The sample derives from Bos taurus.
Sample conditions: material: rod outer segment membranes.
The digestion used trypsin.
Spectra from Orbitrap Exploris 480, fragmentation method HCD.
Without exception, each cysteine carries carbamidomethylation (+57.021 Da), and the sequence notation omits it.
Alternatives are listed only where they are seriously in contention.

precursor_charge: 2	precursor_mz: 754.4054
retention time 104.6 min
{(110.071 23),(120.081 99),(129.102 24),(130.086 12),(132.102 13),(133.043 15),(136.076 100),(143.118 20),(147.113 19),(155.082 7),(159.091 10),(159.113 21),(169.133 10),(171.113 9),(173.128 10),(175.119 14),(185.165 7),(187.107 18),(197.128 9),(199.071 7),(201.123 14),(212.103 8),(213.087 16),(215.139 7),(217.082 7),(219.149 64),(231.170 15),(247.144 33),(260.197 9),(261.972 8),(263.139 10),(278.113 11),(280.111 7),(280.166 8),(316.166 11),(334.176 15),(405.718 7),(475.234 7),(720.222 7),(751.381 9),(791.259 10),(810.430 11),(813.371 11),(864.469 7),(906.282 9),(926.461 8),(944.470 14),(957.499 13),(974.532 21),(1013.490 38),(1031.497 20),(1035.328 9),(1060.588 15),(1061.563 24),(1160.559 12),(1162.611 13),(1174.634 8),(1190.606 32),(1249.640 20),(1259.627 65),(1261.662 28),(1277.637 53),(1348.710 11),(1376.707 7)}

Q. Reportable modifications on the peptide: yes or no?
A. None to report.

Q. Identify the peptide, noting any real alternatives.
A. VFSILREESESVL
Confidence in the match: firm

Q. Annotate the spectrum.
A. 120.081 Imm-F, 132.102 y(1), 159.113 int(SV-CO), 173.128 int(SI-CO), 187.107 int(SV), 199.071 int(ES-H2O), 201.123 int(SI), 217.082 int(ES), 219.149 a(2), 231.170 y(2), 247.144 b(2), 316.166 b(3)-H2O, 334.176 b(3), 957.499 b(8)-NH3, 974.532 b(8), 1061.563 b(9), 1162.611 a(10), 1174.634 y(10), 1190.606 b(10), 1249.640 a(11), 1259.627 b(11)-H2O, 1261.662 y(11), 1277.637 b(11), 1348.710 a(12), 1376.707 b(12)

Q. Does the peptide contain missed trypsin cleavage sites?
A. Missed after R6; count 1.

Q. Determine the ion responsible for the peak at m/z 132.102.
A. Peak at m/z 132.102, assigned y(1): the last residue (L), charge 1+.

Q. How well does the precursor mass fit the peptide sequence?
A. m/z calculated: 754.4038. Resulting error: +2.2 ppm.

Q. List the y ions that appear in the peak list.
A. y1, y2, y10 and y11.